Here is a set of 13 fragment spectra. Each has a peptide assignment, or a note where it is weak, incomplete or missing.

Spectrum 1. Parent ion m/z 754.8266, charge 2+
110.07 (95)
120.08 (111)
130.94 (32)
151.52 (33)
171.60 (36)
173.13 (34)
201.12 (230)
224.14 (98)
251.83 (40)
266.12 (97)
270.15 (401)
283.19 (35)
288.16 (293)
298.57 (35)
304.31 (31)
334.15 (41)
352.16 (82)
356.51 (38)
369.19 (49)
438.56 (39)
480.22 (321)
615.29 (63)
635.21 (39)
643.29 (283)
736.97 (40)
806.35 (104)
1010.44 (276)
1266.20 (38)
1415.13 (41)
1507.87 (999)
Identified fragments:
352.16  b(3)
480.22  b(4)
643.29  b(5)
806.35  b(6)
1010.44  b(8)
201.12  y(2)-H3PO4
288.16  y(3)-H3PO4
334.15  b(3)-H2O
615.29  a(5)
266.12  internal HQ
110.07  imm H
120.08  imm F
Putative peptide: DVHQYYFGLSS[Phospho]I
Confidence: good
Lower-ranked matches: DVHQYYFGLS[Phospho]SI, speculative

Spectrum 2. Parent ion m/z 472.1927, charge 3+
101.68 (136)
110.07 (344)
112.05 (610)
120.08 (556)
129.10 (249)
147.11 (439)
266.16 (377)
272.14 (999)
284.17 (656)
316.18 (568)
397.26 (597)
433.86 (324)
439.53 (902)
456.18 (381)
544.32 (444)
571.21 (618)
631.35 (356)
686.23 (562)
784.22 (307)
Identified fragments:
147.11  y(1)
284.17  y(2)
397.26  y(3)
544.32  y(4)
631.35  y(5)
316.18  y(5)++
272.14  b(2)
784.22  b(6)
129.10  y(1)-H2O
266.16  y(2)-H2O
456.18  b(4)-H3PO4
571.21  b(5)-H3PO4
686.23  b(6)-H3PO4
439.53  precursor-H3PO4+++
110.07  imm H
120.08  imm F
Putative peptide: RDS[Phospho]DDDSFIHK
Confidence: firm

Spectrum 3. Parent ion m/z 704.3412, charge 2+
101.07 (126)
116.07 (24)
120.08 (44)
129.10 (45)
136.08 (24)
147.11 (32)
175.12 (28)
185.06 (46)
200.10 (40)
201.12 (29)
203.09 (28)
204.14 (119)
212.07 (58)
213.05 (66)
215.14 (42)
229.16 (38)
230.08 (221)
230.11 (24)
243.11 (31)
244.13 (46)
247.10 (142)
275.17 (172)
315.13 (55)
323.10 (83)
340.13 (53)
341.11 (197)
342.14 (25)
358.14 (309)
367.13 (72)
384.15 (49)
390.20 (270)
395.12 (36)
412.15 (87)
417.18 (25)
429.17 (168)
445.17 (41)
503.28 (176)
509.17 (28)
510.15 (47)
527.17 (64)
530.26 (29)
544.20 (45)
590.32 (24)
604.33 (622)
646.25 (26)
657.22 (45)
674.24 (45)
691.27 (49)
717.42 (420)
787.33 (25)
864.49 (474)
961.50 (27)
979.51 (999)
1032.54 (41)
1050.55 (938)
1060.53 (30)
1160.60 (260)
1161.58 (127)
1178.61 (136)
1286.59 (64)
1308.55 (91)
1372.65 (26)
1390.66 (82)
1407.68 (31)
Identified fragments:
147.11  y(1)
204.14  y(2)
275.17  y(3)
390.20  y(4)
503.28  y(5)
604.33  y(6)
717.42  y(7)
864.49  y(8)
979.51  y(9)
1050.55  y(10)
1178.61  y(11)
230.08  b(2)
358.14  b(3)
429.17  b(4)
544.20  b(5)
691.27  b(6)
129.10  y(1)-H2O
961.50  y(9)-H2O
1032.54  y(10)-H2O
1160.60  y(11)-H2O
1161.58  y(11)-NH3
212.07  b(2)-H2O
213.05  b(2)-NH3
340.13  b(3)-H2O
341.11  b(3)-NH3
412.15  b(4)-NH3
527.17  b(5)-NH3
674.24  b(6)-NH3
787.33  b(7)-NH3
1407.68  precursor
200.10  internal QA
215.14  internal IT
243.11  internal NQ
315.13  internal QAD
101.07  imm Q
120.08  imm F
Putative peptide: DNQADFITLDAGK
Confidence: firm

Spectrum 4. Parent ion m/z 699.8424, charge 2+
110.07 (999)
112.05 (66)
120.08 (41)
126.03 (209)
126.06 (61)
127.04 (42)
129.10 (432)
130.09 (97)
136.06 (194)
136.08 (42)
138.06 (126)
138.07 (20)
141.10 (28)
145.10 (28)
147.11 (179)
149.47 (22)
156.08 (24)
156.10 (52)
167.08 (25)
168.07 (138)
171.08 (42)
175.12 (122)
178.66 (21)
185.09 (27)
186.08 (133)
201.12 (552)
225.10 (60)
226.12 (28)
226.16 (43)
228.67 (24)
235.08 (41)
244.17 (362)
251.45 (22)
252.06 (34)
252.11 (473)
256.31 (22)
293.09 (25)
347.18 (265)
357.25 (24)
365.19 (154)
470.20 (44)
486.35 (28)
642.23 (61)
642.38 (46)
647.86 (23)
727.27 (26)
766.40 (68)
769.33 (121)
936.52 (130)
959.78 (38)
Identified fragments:
147.11  y(1)
244.17  y(2)
357.25  y(3)
642.38  y(6)
252.11  b(2)
365.19  b(3)
129.10  y(1)-H2O
130.09  y(1)-NH3
226.16  y(2)-H2O
936.52  y(9)-H3PO4
235.08  b(2)-NH3
347.18  b(3)-H2O
167.08  internal PS-H2O
185.09  internal PS
226.12  internal PQ
110.07  imm H
Putative peptide: HNIPQS[Phospho]PSTLPK
Confidence: firm

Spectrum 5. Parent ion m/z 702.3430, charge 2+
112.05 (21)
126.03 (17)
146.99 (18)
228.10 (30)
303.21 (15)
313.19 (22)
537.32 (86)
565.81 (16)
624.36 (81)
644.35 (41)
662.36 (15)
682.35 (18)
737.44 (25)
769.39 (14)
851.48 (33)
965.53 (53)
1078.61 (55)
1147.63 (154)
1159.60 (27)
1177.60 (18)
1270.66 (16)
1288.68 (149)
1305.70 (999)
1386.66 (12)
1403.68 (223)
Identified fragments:
303.21  y(2)
537.32  y(4)
624.36  y(5)
737.44  y(6)
851.48  y(7)
965.53  y(8)
1078.61  y(9)
1147.63  y(10)-H3PO4
228.10  b(3)-H3PO4
682.35  b(7)-H3PO4
769.39  b(8)-H3PO4
1159.60  b(11)-H3PO4
1403.68  precursor
Putative peptide: SAS[Phospho]LNNLSPHRK
Confidence: fair
Lower-ranked matches: S[Phospho]ASLNNLSPHRK, speculative

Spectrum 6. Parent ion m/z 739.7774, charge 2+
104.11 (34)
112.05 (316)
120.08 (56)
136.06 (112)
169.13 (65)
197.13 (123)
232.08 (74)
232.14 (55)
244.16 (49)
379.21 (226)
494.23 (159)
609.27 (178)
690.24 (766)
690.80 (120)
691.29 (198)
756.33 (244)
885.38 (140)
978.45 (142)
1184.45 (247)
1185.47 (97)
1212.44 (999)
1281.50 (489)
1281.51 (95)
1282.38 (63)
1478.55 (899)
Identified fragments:
232.14  y(2)
379.21  y(3)
494.23  y(4)
609.27  y(5)
756.33  y(6)
885.38  y(7)
690.24  y(11)++
197.13  b(2)
1184.45  y(10)-H3PO4
1281.50  y(11)-H3PO4
169.13  a(2)
690.80  precursor-H3PO4++
1478.55  precursor
120.08  imm F
Putative peptide: VPS[Phospho]DDEFDDFGR
Confidence: firm

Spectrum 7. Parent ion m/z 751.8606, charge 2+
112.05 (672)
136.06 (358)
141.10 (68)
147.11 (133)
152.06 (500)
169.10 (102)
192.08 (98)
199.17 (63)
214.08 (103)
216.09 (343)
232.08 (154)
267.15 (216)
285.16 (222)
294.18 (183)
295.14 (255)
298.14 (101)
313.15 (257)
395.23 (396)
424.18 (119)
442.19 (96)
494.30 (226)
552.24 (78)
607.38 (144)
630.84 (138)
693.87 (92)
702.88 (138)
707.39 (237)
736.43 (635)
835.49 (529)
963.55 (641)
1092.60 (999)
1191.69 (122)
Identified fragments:
147.11  y(1)
294.18  y(2)
395.23  y(3)
494.30  y(4)
607.38  y(5)
736.43  y(6)
835.49  y(7)
963.55  y(8)
1092.60  y(9)
630.84  y(11)-H3PO4++
214.08  b(3)-H3PO4
313.15  b(4)-H3PO4
442.19  b(5)-H3PO4
702.88  precursor-H3PO4++
Putative peptide: GSS[Phospho]VEQVELVTFK
Confidence: good
Lower-ranked matches: GS[Phospho]SVEQVELVTFK, speculative

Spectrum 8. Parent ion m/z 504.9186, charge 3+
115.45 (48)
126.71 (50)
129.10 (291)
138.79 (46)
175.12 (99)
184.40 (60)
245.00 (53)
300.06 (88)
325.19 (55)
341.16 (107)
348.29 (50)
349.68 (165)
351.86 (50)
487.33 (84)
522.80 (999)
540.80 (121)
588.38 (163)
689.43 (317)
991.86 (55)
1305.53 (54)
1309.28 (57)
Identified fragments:
175.12  y(1)
487.33  y(4)
588.38  y(5)
689.43  y(6)
Putative peptide: KSGETGS[Phospho]PTTALKR
Confidence: tentative
Lower-ranked matches: KS[Phospho]GETGSPTTALKR, speculative; KSGET[Phospho]GSPTTALKR, speculative

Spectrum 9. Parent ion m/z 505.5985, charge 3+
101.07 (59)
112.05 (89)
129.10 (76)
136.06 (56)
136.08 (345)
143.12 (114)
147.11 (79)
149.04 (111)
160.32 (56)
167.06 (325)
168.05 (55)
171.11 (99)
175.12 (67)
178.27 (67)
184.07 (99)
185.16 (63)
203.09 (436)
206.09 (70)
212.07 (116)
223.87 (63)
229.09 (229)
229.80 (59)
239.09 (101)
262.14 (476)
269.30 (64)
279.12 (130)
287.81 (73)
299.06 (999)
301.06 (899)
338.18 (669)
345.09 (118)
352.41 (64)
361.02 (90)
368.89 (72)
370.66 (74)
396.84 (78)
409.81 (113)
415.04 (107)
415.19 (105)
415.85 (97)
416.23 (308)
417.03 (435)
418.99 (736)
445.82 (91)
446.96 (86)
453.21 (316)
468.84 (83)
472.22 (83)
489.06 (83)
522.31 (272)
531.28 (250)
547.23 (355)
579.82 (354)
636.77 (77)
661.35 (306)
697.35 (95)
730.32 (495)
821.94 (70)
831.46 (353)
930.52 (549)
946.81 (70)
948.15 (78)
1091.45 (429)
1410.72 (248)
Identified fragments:
147.11  y(1)
262.14  y(2)
661.35  y(6)
831.46  y(8)
416.23  y(8)++
930.52  y(9)
522.31  y(10)++
579.82  y(11)++
229.09  b(2)
129.10  y(1)-H2O
212.07  b(2)-NH3
101.07  imm Q
Putative peptide: NNQDLVGIGVKDDK
Confidence: firm

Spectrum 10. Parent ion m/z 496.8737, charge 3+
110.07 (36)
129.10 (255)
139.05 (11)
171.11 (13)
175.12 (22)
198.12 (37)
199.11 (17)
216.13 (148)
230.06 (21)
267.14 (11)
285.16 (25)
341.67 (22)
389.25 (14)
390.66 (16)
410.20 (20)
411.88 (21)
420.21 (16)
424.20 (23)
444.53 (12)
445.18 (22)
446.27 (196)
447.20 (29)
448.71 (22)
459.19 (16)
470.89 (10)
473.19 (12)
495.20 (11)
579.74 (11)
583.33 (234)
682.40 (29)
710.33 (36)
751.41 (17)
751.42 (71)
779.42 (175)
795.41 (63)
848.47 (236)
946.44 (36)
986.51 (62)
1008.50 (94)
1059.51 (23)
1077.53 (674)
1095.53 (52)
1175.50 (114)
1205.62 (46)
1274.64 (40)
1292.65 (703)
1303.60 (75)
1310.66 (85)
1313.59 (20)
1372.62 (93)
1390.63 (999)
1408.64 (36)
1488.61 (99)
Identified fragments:
175.12  y(1)
389.25  y(3)
446.27  y(4)
583.33  y(5)
682.40  y(6)
946.44  y(8)
216.13  b(2)
751.42  y(7)-H3PO4
848.47  y(8)-H3PO4
1008.50  y(9)-H3PO4
1175.50  y(10)-H3PO4
1303.60  y(11)-H3PO4
198.12  b(2)-H2O
199.11  b(2)-NH3
285.16  b(3)-H3PO4
445.18  b(4)-H3PO4
473.19  b(8)-H3PO4++
1488.61  precursor
110.07  imm H
Putative peptide: SKS[Phospho]C[Carbamidomethyl]PS[Phospho]VHGTLR
Confidence: good
Lower-ranked matches: S[Phospho]KSC[Carbamidomethyl]PS[Phospho]VHGTLR, speculative

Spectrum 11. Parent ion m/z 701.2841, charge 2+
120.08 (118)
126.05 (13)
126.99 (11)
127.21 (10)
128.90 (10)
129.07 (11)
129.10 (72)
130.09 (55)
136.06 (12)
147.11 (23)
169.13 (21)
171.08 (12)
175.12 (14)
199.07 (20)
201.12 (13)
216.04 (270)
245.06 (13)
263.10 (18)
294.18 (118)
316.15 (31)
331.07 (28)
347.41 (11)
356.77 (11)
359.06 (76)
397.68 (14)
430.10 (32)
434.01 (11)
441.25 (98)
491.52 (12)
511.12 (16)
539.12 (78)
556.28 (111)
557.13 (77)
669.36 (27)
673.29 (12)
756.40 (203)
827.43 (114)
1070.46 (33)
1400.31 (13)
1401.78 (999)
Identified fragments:
147.11  y(1)
294.18  y(2)
441.25  y(3)
556.28  y(4)
669.36  y(5)
756.40  y(6)
827.43  y(7)
1070.46  y(8)
129.10  y(1)-H2O
130.09  y(1)-NH3
199.07  b(2)-H2O
557.13  b(4)-H2O
316.15  internal SID
430.10  internal DY[Phospho]A
120.08  imm F
216.04  imm Y(ph)
Putative peptide: ESDY[Phospho]ASIDFFK
Confidence: fair
Lower-ranked matches: ES[Phospho]DYASIDFFK, speculative

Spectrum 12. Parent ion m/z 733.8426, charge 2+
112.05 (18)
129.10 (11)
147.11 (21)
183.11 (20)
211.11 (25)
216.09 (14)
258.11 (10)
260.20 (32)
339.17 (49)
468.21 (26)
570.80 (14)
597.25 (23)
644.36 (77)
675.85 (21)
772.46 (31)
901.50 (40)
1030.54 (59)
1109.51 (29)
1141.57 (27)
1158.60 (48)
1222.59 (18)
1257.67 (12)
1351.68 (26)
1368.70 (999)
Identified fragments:
147.11  y(1)
260.20  y(2)
644.36  y(6)
772.46  y(7)
901.50  y(8)
1030.54  y(9)
1158.60  y(10)
1257.67  y(11)
129.10  y(1)-H2O
1141.57  y(10)-NH3
570.80  y(10)-H2O++
211.11  b(2)-H3PO4
339.17  b(3)-H3PO4
468.21  b(4)-H3PO4
597.25  b(5)-H3PO4
1109.51  b(10)-H3PO4
1222.59  b(11)-H3PO4
Putative peptide: [Acetyl]-S[Phospho]VQEEKPASELK
Confidence: firm

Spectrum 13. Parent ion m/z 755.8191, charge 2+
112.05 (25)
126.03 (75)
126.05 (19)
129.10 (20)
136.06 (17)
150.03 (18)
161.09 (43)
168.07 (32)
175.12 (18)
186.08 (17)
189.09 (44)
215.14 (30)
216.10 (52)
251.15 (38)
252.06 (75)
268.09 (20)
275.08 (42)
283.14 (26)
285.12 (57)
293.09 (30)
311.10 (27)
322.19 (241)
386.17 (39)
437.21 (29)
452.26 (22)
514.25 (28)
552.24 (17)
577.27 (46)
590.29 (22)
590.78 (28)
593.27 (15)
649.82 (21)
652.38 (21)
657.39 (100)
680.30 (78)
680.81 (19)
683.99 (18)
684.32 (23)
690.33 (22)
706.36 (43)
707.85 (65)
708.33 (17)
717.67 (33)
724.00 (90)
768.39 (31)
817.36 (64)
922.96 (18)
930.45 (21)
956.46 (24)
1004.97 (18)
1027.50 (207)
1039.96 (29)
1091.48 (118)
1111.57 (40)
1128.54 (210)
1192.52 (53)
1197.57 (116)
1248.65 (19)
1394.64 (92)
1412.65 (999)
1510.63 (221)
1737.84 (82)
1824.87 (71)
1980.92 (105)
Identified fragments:
175.12  y(1)
322.19  y(2)
437.21  y(3)
552.24  y(4)
680.30  y(5)
817.36  y(6)
930.45  y(7)
1027.50  y(8)
514.25  y(8)++
1128.54  y(9)
216.10  b(2)
1197.57  y(10)-H3PO4
285.12  b(3)-H3PO4
386.17  b(4)-H3PO4
1091.48  b(10)-H3PO4
1510.63  precursor
Putative peptide: SQS[Phospho]TPIHQDDFR
Confidence: good

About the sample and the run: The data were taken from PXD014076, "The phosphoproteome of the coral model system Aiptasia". The specimen is from Exaiptasia diaphana. Peptides were produced with trypsin as the protease. The software merged each recognised isotope cluster into one peak at charge 1.